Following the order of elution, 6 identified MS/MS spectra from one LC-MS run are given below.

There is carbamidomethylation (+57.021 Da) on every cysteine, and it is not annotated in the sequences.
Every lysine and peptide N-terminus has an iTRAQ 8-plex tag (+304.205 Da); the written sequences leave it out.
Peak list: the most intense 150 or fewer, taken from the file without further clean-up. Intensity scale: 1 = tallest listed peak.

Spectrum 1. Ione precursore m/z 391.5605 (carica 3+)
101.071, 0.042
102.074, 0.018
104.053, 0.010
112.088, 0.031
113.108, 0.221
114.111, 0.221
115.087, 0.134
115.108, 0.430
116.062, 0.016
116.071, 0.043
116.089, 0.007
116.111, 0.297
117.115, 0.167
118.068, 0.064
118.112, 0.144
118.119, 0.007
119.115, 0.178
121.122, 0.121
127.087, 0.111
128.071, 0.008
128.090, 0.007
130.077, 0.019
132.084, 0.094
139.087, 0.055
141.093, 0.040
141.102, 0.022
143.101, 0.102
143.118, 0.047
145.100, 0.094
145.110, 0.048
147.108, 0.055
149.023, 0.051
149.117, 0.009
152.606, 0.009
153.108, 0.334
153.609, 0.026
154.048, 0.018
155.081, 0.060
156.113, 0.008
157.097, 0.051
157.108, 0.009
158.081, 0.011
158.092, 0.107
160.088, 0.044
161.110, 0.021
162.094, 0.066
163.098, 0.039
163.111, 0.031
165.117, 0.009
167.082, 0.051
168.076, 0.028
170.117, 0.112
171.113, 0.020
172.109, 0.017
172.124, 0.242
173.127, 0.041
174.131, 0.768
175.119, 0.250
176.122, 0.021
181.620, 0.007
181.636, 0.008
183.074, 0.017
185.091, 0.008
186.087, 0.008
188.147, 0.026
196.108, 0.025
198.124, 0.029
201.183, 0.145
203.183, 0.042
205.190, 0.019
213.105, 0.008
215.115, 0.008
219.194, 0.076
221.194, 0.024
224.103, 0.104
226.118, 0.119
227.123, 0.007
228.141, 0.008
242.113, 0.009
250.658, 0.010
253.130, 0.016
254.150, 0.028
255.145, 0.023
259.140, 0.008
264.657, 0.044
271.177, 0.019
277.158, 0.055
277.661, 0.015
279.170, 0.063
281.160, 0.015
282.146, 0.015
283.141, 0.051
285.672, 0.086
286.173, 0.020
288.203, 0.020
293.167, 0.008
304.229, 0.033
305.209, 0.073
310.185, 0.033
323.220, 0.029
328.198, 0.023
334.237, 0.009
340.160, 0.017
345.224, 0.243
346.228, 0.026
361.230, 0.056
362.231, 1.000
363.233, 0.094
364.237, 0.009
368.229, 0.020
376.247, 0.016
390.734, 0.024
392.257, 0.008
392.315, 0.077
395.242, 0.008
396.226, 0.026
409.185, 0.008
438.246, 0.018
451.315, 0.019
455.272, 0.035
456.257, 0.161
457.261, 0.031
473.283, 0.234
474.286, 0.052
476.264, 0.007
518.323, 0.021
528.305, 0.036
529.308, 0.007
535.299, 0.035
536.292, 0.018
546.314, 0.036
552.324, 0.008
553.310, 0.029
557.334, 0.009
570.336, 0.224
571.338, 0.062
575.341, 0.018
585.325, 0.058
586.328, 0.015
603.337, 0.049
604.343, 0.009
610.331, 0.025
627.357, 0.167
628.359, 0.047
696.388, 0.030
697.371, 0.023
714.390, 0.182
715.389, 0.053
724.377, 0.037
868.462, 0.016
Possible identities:
1) GPSGPQGIR	0.99
Modified residues: only the fixed ones | Residues whose order the peaks leave open: none
Peaks accounted for: 101.07 is Q immonium, 112.09 is R-NH3 immonium, 113.11 is reporter, 114.11 is reporter, 115.11 is reporter, 116.11 is reporter, 117.12 is reporter, 118.11 is reporter, 118.12 is reporter, 119.12 is reporter, 121.12 is reporter, 127.09 is GP-CO internal, 128.09 is GP-CO internal isotope, 143.12 is GI-CO internal, 155.08 is GP internal, 157.10 is PS-CO internal, 157.11 is y1-H2O, 158.09 is y1-NH3, 167.08 is PS-H2O internal, 171.11 is GI internal, 175.12 is y1, 176.12 is y1 isotope, 185.09 is PS internal, 186.09 is QG internal, 198.12 is PQ-CO internal, 224.10 is PSG-H2O internal, 226.12 is PQ internal, 227.12 is PQ internal isotope, 242.11 is PSG internal, 271.18 is y2-NH3, 277.16 is y5-NH3++, 277.66 is y5-NH3++ isotope, 283.14 is GPQ internal, 285.67 is y5++, 286.17 is y5++ isotope, 288.20 is y2, 328.20 is y3-NH3, 334.24 is a1, 340.16 is GPQG internal, 345.22 is y3, 346.23 is y3 isotope, 362.23 is b1, 363.23 is b1 isotope, 364.24 is b1 2nd isotope, 396.23 is PQGI internal, 455.27 is y4-H2O, 456.26 is y4-NH3, 457.26 is y4-NH3 isotope, 473.28 is y4, 474.29 is y4 isotope, 518.32 is a3, 528.31 is b3-H2O, 529.31 is b3-H2O isotope, 546.31 is b3, 553.31 is y5-NH3, 570.34 is y5, 571.34 is y5 isotope, 575.34 is a4, 585.33 is b4-H2O, 586.33 is b4-H2O isotope, 603.34 is b4, 604.34 is b4 isotope, 610.33 is y6-NH3, 627.36 is y6, 628.36 is y6 isotope, 714.39 is y7, 715.39 is y7 isotope

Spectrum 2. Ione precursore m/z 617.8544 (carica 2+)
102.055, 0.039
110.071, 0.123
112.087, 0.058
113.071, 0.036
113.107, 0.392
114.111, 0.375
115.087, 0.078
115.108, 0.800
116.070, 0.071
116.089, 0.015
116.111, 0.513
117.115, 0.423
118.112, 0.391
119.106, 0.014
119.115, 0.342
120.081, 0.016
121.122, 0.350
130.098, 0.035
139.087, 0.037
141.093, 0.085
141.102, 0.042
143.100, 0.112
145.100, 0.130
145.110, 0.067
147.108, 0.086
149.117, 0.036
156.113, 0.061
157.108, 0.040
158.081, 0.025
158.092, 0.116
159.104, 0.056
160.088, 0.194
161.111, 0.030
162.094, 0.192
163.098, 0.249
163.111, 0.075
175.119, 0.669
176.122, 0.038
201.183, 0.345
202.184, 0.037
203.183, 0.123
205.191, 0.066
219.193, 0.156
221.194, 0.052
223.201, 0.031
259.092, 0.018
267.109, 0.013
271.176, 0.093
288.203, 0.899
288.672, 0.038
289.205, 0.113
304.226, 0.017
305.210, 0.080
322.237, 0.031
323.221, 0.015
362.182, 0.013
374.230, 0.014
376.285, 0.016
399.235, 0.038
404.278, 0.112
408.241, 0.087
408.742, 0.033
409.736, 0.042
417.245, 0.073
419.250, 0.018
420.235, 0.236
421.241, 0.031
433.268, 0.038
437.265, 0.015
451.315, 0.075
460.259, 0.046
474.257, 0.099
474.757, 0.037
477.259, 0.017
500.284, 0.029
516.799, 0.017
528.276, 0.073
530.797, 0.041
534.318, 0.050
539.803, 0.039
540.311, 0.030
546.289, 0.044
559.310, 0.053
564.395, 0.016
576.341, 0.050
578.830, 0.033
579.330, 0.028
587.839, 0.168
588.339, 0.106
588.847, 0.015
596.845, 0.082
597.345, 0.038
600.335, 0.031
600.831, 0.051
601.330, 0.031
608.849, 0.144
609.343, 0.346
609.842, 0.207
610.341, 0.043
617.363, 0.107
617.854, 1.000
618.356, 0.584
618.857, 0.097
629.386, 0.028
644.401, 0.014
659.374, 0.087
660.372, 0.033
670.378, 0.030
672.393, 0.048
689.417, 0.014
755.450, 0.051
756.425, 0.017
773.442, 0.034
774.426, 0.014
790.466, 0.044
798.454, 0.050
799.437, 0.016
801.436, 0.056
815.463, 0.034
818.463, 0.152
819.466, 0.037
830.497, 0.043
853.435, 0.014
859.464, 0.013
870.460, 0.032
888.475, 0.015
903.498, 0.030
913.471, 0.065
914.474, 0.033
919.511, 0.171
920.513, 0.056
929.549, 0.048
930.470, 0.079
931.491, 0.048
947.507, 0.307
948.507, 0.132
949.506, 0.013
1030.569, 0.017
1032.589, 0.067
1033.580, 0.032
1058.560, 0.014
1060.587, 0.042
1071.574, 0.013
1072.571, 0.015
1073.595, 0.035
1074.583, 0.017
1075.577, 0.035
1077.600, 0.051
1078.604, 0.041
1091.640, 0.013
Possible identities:
1) DRIEEIR	0.98
Modified residues: only the fixed ones | Residues whose order the peaks leave open: none
Peaks accounted for: 102.06 is E immonium, 112.09 is R-NH3 immonium, 113.11 is reporter, 114.11 is reporter, 115.11 is reporter, 116.11 is reporter, 117.12 is reporter, 118.11 is reporter, 119.11 is reporter, 119.12 is reporter, 121.12 is reporter, 157.11 is y1-H2O, 158.09 is y1-NH3, 175.12 is y1, 176.12 is y1 isotope, 259.09 is EE internal, 271.18 is y2-NH3, 288.20 is y2, 289.21 is y2 isotope, 305.21 is intact tag, 399.24 is y3-H2O, 408.24 is y6++, 408.74 is y6++ isotope, 409.74 is b4++, 417.25 is y3, 420.24 is b1, 421.24 is b1 isotope, 474.26 is b5++, 474.76 is b5++ isotope, 528.28 is y4-H2O, 530.80 is b6++, 546.29 is y4, 559.31 is b2-NH3, 576.34 is b2, 608.85 is prec-H2O++, 609.34 is prec-NH3++, 609.84 is prec-NH3++ isotope, 610.34 is prec-NH3++ 2nd isotope, 617.85 is prec++, 618.36 is prec++ isotope, 618.86 is prec++ 2nd isotope, 659.37 is y5, 660.37 is y5 isotope, 672.39 is b3-NH3, 689.42 is b3, 790.47 is a4, 798.45 is y6-NH3, 801.44 is b4-NH3, 815.46 is y6, 818.46 is b4, 819.47 is b4 isotope, 919.51 is a5, 920.51 is a5 isotope, 930.47 is b5-NH3, 947.51 is b5, 948.51 is b5 isotope, 949.51 is b5 2nd isotope, 1060.59 is b6

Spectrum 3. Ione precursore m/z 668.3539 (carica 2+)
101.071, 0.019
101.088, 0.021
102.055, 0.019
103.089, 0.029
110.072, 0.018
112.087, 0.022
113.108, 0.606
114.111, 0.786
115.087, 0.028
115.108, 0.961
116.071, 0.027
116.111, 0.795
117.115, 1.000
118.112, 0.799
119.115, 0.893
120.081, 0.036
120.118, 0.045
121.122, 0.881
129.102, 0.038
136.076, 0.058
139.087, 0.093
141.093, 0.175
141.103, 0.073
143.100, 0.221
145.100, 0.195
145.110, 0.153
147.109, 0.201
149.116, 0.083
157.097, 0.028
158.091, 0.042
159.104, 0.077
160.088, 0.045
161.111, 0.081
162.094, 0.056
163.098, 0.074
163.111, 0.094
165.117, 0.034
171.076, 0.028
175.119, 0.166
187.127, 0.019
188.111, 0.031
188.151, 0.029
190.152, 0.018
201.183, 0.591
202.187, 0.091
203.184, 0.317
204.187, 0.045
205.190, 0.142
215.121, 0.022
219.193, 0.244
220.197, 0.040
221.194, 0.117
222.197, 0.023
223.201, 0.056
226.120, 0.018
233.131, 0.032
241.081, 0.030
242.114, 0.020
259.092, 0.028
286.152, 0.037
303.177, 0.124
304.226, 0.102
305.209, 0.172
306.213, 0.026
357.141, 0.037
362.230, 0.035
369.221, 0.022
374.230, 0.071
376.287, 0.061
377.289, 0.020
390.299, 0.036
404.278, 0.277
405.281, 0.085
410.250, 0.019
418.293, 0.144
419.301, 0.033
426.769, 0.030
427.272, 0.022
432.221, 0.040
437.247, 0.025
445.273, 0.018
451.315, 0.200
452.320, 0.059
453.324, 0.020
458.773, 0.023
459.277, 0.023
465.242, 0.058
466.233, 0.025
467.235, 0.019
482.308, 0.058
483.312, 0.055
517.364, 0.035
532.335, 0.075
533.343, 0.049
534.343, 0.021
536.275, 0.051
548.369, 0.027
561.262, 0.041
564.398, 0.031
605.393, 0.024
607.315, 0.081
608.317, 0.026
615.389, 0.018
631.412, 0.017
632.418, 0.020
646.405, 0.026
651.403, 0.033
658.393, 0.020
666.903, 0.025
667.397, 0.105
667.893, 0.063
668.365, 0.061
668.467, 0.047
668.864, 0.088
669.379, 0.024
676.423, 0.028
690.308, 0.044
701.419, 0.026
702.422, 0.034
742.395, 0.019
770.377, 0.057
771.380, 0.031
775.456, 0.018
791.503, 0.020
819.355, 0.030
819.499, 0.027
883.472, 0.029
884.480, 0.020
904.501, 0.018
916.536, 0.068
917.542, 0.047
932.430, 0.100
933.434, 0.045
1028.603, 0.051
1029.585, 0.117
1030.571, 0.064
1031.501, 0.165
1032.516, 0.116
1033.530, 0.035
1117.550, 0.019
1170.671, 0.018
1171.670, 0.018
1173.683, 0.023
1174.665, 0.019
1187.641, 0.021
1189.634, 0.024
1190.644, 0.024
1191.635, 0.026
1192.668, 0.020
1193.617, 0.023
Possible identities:
1) VLEEEEQR	0.90
Modified residues: only the fixed ones | Residues whose order the peaks leave open: none
Peaks accounted for: 101.07 is Q immonium, 102.06 is E immonium, 112.09 is R-NH3 immonium, 113.11 is reporter, 114.11 is reporter, 115.11 is reporter, 116.11 is reporter, 117.12 is reporter, 118.11 is reporter, 119.12 is reporter, 120.12 is reporter, 121.12 is reporter, 158.09 is y1-NH3, 175.12 is y1, 286.15 is y2-NH3, 303.18 is y2, 376.29 is a1, 377.29 is a1 isotope, 404.28 is b1, 405.28 is b1 isotope, 432.22 is y3, 517.36 is b2, 561.26 is y4, 646.41 is b3, 690.31 is y5, 775.46 is b4, 819.36 is y6, 904.50 is b5, 932.43 is y7, 933.43 is y7 isotope

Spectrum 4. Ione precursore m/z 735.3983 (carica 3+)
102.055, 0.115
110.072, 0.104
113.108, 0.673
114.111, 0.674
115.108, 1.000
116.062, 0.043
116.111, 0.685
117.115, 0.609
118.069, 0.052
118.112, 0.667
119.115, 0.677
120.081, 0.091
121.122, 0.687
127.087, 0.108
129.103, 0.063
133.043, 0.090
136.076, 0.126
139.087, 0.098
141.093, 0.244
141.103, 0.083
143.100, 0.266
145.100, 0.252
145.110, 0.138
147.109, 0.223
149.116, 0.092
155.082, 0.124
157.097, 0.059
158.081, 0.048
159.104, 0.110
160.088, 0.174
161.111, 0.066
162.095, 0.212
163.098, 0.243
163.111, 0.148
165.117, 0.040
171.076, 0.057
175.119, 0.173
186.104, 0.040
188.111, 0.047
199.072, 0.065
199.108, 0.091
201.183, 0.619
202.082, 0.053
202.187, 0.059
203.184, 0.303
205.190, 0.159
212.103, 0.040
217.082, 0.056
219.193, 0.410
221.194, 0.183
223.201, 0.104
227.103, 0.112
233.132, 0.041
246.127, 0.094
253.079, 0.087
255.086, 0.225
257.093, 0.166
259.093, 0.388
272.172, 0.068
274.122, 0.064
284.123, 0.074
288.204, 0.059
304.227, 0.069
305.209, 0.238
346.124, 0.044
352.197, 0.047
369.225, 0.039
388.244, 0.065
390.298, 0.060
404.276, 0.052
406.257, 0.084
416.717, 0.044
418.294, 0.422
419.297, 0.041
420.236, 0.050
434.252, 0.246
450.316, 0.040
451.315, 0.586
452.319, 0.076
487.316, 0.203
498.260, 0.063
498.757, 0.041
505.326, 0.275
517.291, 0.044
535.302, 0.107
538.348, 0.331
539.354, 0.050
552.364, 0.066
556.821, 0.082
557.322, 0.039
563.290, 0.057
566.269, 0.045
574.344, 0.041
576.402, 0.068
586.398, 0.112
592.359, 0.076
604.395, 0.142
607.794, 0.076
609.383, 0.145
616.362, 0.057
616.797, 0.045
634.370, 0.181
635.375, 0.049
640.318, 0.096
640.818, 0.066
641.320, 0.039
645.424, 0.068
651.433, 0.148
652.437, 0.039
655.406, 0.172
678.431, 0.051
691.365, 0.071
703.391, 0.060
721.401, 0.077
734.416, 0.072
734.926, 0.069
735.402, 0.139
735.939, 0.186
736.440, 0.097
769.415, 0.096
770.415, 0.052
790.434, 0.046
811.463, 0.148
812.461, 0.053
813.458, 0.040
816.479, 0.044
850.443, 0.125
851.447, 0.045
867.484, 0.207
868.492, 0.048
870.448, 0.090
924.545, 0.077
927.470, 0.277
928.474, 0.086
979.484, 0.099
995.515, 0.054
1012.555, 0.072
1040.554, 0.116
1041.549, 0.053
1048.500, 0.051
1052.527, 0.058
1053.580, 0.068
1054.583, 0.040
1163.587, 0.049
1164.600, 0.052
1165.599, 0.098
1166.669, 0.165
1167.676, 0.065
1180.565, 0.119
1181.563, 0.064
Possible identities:
1) TVSYNGILGPECGTK	0.98
Modified residues: only the fixed ones | Residues whose order the peaks leave open: Y4-I7, P10-E11
Peaks accounted for: 102.06 is E immonium, 113.11 is reporter, 114.11 is reporter, 115.11 is reporter, 116.11 is reporter, 117.12 is reporter, 118.11 is reporter, 119.12 is reporter, 121.12 is reporter, 133.04 is C(cam) immonium, 136.08 is Y immonium, 305.21 is intact tag, 406.26 is b1, 451.32 is y1, 452.32 is y1 isotope, 487.32 is b2-H2O, 498.26 is y6++, 505.33 is b2, 552.36 is y2, 574.34 is b3-H2O, 592.36 is b3, 609.38 is y3, 769.42 is y4, 770.42 is y4 isotope, 995.52 is y6, 1052.53 is y7, 1165.60 is y8
Probable co-eluting peptide: ETVSEESNVLCLSK (3+, m/z 735.06): 535.30 is b2, 538.35 is y2, 634.37 is b3, 651.43 is y3, 721.40 is b4, 811.46 is y4, 850.44 is b5, 924.55 is y5, 979.48 is b6, 1180.57 is b8

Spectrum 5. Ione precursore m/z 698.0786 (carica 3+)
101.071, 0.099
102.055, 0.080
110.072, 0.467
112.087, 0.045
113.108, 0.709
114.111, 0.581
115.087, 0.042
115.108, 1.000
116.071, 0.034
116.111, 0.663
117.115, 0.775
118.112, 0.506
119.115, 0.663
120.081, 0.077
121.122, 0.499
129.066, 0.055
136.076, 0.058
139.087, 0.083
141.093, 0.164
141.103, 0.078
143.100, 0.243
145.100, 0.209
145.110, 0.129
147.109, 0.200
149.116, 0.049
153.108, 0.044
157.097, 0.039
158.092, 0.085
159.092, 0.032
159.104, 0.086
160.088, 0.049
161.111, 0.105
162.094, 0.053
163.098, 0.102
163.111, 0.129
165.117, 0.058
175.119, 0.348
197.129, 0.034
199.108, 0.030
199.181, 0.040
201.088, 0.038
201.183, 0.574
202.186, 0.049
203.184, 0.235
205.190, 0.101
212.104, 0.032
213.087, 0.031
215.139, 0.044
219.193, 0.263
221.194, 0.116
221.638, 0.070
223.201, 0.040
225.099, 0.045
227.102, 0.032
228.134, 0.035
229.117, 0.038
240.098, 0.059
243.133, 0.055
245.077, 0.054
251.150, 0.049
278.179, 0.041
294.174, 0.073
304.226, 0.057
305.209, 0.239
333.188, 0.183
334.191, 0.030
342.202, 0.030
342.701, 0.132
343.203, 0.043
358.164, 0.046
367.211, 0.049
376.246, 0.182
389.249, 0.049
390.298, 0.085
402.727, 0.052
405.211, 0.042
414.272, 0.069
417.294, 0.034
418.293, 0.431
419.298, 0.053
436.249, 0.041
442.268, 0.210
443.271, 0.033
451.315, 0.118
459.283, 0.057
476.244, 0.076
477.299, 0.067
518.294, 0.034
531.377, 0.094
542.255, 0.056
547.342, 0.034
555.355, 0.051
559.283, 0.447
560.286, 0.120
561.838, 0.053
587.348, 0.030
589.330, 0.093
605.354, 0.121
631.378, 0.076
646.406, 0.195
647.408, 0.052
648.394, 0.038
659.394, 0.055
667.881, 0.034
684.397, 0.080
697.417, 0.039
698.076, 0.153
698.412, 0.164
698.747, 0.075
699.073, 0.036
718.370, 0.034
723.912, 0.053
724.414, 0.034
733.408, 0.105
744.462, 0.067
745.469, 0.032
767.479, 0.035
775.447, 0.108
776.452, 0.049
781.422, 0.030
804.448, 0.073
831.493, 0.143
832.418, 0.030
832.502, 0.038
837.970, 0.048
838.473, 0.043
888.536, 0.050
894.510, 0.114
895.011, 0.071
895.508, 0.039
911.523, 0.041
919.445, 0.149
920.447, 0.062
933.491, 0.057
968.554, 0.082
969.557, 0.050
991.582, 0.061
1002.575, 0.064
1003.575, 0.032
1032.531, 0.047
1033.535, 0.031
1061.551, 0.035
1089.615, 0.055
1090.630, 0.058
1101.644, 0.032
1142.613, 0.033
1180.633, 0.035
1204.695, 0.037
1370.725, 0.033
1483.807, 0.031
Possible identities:
1) IIDELNVKPEGTR	0.99
Modified residues: only the fixed ones | Residues whose order the peaks leave open: P9-E10, G11-T12
Peaks accounted for: 102.06 is E immonium, 112.09 is R-NH3 immonium, 113.11 is reporter, 114.11 is reporter, 115.11 is reporter, 116.11 is reporter, 117.12 is reporter, 118.11 is reporter, 119.12 is reporter, 121.12 is reporter, 158.09 is y1-NH3, 175.12 is y1, 333.19 is y3, 334.19 is y3 isotope, 390.30 is a1, 418.29 is b1, 419.30 is b1 isotope, 531.38 is b2, 542.26 is y5-NH3, 559.28 is y5, 560.29 is y5 isotope, 646.41 is b3, 647.41 is b3 isotope, 659.39 is y9++, 698.08 is prec+++, 698.41 is prec+++ isotope, 698.75 is prec+++ 2nd isotope, 723.91 is y10++, 724.41 is y10++ isotope, 767.48 is b8++, 775.45 is b4, 776.45 is b4 isotope, 781.42 is y11++, 837.97 is y12++, 838.47 is y12++ isotope, 888.54 is b5, 991.58 is y6, 1002.58 is b6, 1003.58 is b6 isotope, 1101.64 is b7, 1204.70 is y8
Probable co-eluting peptide: ATQQAEQLSNELATER (3+, m/z 698.36): 405.21 is y3, 476.24 is y4, 477.30 is b2, 589.33 is y5, 605.35 is b3, 718.37 is y6, 733.41 is b4, 804.45 is b5, 832.42 is y7, 919.45 is y8, 933.49 is b6, 1032.53 is y9, 1061.55 is b7

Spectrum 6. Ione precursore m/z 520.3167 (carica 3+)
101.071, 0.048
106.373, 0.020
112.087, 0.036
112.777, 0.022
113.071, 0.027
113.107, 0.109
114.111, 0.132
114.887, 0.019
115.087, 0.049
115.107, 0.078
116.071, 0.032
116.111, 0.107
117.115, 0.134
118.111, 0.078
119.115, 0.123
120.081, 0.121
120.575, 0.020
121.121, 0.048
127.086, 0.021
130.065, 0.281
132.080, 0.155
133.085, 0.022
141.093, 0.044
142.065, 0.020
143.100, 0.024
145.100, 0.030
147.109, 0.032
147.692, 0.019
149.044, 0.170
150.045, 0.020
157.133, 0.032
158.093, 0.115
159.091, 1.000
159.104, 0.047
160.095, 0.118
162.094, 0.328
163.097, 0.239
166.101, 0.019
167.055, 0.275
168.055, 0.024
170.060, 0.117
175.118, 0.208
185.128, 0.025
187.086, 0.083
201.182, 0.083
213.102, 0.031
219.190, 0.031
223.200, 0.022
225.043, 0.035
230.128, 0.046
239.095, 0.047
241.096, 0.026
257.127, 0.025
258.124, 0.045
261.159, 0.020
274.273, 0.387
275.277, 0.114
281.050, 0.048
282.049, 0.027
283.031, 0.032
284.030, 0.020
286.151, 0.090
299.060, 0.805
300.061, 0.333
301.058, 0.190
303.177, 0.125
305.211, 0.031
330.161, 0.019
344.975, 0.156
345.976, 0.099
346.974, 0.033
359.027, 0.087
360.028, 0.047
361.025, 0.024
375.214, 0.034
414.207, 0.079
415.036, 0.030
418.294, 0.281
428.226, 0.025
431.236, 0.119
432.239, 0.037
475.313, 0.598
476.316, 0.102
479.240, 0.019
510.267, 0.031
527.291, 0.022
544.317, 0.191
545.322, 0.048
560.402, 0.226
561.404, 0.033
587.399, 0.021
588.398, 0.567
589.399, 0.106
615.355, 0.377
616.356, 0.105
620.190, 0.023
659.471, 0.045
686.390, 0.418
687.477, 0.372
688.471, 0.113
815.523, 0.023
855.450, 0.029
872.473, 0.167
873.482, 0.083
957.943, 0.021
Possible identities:
1) LGLVWAALQGAR	0.99
Modified residues: only the fixed ones | Residues whose order the peaks leave open: G10-A11
Peaks accounted for: 101.07 is Q immonium, 112.09 is R-NH3 immonium, 113.11 is reporter, 114.11 is reporter, 115.11 is reporter, 116.11 is reporter, 117.12 is reporter, 118.11 is reporter, 119.12 is reporter, 121.12 is reporter, 157.13 is AL-CO internal, 158.09 is y1-NH3, 159.09 is W immonium, 160.10 is W immonium isotope, 175.12 is y1, 185.13 is AL internal, 230.13 is WA-CO internal, 258.12 is WA internal, 286.15 is y3-NH3, 303.18 is y3, 305.21 is intact tag, 414.21 is y4-NH3, 418.29 is b1, 428.23 is y8-NH3++, 431.24 is y4, 432.24 is y4 isotope, 475.31 is b2, 476.32 is b2 isotope, 527.29 is y5-NH3, 544.32 is y5, 545.32 is y5 isotope, 560.40 is a3, 561.40 is a3 isotope, 588.40 is b3, 589.40 is b3 isotope, 615.36 is y6, 616.36 is y6 isotope, 659.47 is a4, 686.39 is y7, 687.48 is b4, 855.45 is y8-NH3, 872.47 is y8, 873.48 is y8 isotope

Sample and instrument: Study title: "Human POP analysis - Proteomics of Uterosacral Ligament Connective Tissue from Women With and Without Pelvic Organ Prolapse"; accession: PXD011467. The analysed material came from Homo sapiens. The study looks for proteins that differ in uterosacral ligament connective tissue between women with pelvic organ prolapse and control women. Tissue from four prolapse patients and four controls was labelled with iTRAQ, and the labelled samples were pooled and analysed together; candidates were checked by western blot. Experimental condition: material: uterosacral ligament connective tissue. The proteins underwent trypsin digestion. MS/MS acquired on Q Exactive.